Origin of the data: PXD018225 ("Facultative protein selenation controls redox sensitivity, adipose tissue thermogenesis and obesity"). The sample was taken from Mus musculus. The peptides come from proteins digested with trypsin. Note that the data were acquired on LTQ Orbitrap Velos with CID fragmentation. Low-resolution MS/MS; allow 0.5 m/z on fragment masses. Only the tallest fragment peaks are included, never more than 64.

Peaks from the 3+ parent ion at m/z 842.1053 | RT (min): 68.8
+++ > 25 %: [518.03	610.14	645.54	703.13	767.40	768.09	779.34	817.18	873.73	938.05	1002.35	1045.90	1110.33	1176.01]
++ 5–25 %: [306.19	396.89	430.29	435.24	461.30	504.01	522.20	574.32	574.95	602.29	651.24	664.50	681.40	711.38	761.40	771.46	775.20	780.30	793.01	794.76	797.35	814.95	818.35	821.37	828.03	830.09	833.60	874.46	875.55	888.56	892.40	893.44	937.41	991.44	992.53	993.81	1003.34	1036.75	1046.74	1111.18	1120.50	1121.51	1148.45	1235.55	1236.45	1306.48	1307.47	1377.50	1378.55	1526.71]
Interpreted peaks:
y2+ 306.19
y3+ 435.24
y4+ 522.20
y5+ 651.24
y6+ 779.34
y7+ 892.40
y8+ 991.44
y9+ 1120.50
y10+ 1235.55
y11+ 1306.48
y12+ 1377.50
b2+ 430.29
b4+ 664.50
b5++ 396.89
b6++ 461.30
b7++ 518.03
b8++ 574.32
b9++ 610.14
b10++ 645.54
b11++ 703.13
b12++ 767.40
b13++ 817.18
b14++ 873.73
b15++ 937.41
b16++ 1002.35
b17++ 1045.90
b18++ 1110.33
b19++ 1176.01
y6-H2O+ 761.40
y7-H2O+ 874.46
b17-H2O++ 1036.75
y6+ 13C 780.30
y7-H2O+ 13C 875.55
y7+ 13C 893.44
y8+ 13C 992.53
y10+ 13C 1236.45
y12+ 13C 1378.55
Top hit: [TMT6plex]-SLPHQEILAADEVLQESEMR (prob. 99%)
PTMs: a TMT 6/10/11-plex tag on the N-terminus
Elemental formula: C105[13C]4H179N28[15N]O37S
Error: +3.9 ppm
Matched intensity: 71%
Precursor neutral mass: 2523.294 Da